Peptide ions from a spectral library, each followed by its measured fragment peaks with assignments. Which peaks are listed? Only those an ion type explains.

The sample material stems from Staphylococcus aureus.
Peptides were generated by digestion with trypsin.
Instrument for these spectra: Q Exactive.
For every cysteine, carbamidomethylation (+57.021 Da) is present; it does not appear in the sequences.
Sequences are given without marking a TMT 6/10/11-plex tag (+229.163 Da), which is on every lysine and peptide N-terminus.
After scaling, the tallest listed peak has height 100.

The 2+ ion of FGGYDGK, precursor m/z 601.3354
[136.076,3%] "Imm-Y";
[230.170,100%] "tag ion";
[349.244,15%] "a1";
[376.276,13%] "y1";
[377.239,18%] "b1";
[406.265,2%] "a2";
[433.297,71%] "y2";
[434.260,9%] "b2";
[463.286,2%] "a3";
[491.281,9%] "b3";
[530.314,3%] "y3-18";
[548.324,11%] "y3";
[592.328,3%] "precursor-18^2";
[626.350,9%] "a4";
[654.345,7%] "b4";
[711.387,6%] "y4";
[768.410,7%] "y5";
[769.371,46%] "b5";
[825.430,29%] "y6";
[826.394,3%] "b6"
How sure: confident, 99%

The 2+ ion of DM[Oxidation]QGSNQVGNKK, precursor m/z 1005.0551
[230.170,90%] "tag ion";
[317.202,23%] "a1";
[345.197,52%] "b1";
[376.275,31%] "y1";
[428.234,13%] "b2-64";
[556.292,19%] "b3-64";
[613.313,12%] "b4-64";
[695.413,12%] "y9^2";
[733.533,21%] "y2";
[814.388,17%] "b6-64";
[832.958,10%] "y11^2";
[847.580,14%] "y3";
[904.597,79%] "y4";
[942.447,24%] "b7-64";
[1041.518,19%] "b8-64";
[1131.725,16%] "y6";
[1212.577,10%] "b10-64";
[1245.765,15%] "y7";
[1332.798,11%] "y8";
[1389.821,29%] "y9";
[1517.879,12%] "y10";
[1569.839,28%] "b11-64";
[1600.914,100%] "y11-64"
How sure: confident, 99%

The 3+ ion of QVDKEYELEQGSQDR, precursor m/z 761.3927
[101.071,8%] "Imm-Q";
[112.087,11%] "Imm-R-17";
[158.092,12%] "y1-17";
[175.119,100%] "y1";
[230.170,70%] "tag ion";
[273.119,9%] "y2-17";
[290.146,5%] "y2";
[330.233,14%] "a1";
[358.228,39%] "b1";
[401.177,5%] "y3-17";
[429.302,5%] "a2";
[457.297,11%] "b2";
[562.257,19%] "y5";
[572.323,71%] "b3";
[673.289,10%] "y6-17";
[690.315,34%] "y6";
[819.358,21%] "y7";
[929.581,11%] "b4";
[932.441,33%] "y8";
[932.987,9%] "b12^2";
[1030.629,16%] "a5";
[1058.623,36%] "b5";
[1061.485,16%] "y9";
[1193.692,12%] "a6";
[1221.686,24%] "b6";
[1224.547,27%] "y10";
[1322.734,23%] "a7";
[1350.729,81%] "b7";
[1353.591,13%] "y11";
[1463.813,40%] "b8";
[1564.860,9%] "a9";
[1592.855,55%] "b9";
[1710.847,77%] "y12";
[1720.914,20%] "b10";
[1777.936,16%] "b11";
[1825.873,18%] "y13";
[1846.954,6%] "b12-18";
[1924.943,32%] "y14";
[2108.036,42%] "b14"
How sure: confident, 99%

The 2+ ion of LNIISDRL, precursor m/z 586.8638
[112.087,12%] "Imm-R-17";
[132.102,6%] "y1";
[230.170,100%] "tag ion";
[271.177,21%] "y2-17";
[288.203,83%] "y2";
[315.259,23%] "a1";
[341.219,6%] "internal NII";
[343.254,35%] "b1";
[386.204,4%] "y3-17";
[429.303,5%] "a2";
[457.298,51%] "b2";
[473.235,6%] "y4-17";
[490.261,10%] "y4";
[542.387,24%] "a3";
[570.381,77%] "b3";
[603.347,13%] "y5";
[683.466,40%] "b4";
[716.432,7%] "y6";
[770.498,13%] "b5";
[813.447,5%] "y7-17";
[830.474,37%] "y7";
[885.525,55%] "b6";
[1013.632,10%] "a7";
[1041.627,25%] "b7"
How sure: confident, 99%